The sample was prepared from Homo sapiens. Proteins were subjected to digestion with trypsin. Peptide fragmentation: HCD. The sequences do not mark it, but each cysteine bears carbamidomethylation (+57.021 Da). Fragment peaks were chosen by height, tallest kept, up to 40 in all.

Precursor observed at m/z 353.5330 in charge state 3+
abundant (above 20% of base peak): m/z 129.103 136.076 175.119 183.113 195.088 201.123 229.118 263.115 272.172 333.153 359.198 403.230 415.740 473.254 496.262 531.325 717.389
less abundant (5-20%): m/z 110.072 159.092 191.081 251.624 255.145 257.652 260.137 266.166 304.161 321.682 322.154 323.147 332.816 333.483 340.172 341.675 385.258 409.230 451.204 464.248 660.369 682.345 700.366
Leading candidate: LDLGEKVER (secure)
Precursor mass error: +0.4 ppm | Organism: Homo sapiens
Identified fragments:
717.389 y6
201.123 a2
359.198 y6^2
415.740 y7^2
473.254 y8^2
531.325 y4
403.230 y3
175.119 y1
229.118 b2
660.369 y5
304.161 y2
321.682 y5-H2O^2
266.166 y4^2
464.248 y8-H2O^2
700.366 y6-NH3
257.652 y4-NH3^2